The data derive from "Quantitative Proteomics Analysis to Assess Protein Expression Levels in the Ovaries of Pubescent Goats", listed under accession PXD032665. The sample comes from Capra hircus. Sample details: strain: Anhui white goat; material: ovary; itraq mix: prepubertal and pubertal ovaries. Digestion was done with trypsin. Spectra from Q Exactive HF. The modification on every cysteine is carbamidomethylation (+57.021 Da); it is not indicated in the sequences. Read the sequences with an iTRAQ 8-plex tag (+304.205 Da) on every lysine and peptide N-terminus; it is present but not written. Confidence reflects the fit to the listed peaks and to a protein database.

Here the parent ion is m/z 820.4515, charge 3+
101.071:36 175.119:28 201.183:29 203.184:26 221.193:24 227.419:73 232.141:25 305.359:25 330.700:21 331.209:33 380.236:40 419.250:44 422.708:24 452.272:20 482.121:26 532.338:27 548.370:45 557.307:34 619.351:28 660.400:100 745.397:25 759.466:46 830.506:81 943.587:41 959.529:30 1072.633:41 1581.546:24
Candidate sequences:
1. NLQVALEQAQTTLTSPEVGR - almost certain, 99%
Modified residues: only the fixed ones
Elemental formula: C98[13C]7H179N30[15N]O36
Calculated monoisotopic mass: 2458.3334 Da
Backbone bonds with an ion: 10 of 19
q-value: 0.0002
Precursor neutral mass: 2458.333 Da
Fragment assignments:
101.071 → imm Q
175.119 → y1+
232.141 → y2+
331.209 → y3+
532.338 → b2+
557.307 → y5+
660.400 → b3+
759.466 → b4+
830.506 → b5+
943.587 → b6+
1072.633 → b7+